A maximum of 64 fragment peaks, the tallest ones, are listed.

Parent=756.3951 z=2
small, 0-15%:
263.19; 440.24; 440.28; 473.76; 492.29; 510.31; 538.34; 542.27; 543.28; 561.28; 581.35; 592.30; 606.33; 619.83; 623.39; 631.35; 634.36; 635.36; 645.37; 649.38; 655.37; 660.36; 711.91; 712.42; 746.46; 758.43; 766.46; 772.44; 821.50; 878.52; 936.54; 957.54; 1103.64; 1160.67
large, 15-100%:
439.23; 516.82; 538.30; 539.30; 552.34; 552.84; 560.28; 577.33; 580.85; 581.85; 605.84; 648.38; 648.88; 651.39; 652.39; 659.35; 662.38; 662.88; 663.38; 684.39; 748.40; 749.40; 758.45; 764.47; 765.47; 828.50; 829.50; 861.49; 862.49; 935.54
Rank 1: SHDVVIIGGGPAGYVA
Est. probability: 0.99
Also possible: nothing close
Modified residues: none
Chemical formula: C68H106N18O21
Source protein: Dihydrolipoyl dehydrogenase, mitochondrial (LPD1, P09624)
Residues: 26-41
Observed mass: 1510.776 Da
Identified fragments: b4 439.23; b4 isotope 440.24; a5 510.31; b11++ 516.82; b5 538.30; b12++ 552.34; y6 577.33; b13++ 580.85; a6 623.39; y7 634.36; b6 651.39; b6 isotope 652.39; b14++ 662.38; b15++ 711.91; b7-H2O 746.46; y9 748.40; y9 isotope 749.40; b7 764.47; b8 821.50; y10 861.49; y10 isotope 862.49; b9 878.52; b10 935.54; b10 isotope 936.54; b12 1103.64; b13 1160.67

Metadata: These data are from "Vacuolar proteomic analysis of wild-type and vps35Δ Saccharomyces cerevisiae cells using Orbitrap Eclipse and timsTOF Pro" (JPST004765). Sample organism: Saccharomyces cerevisiae. Digested with trypsin. The fragment scans are low resolution (about ±0.5 m/z).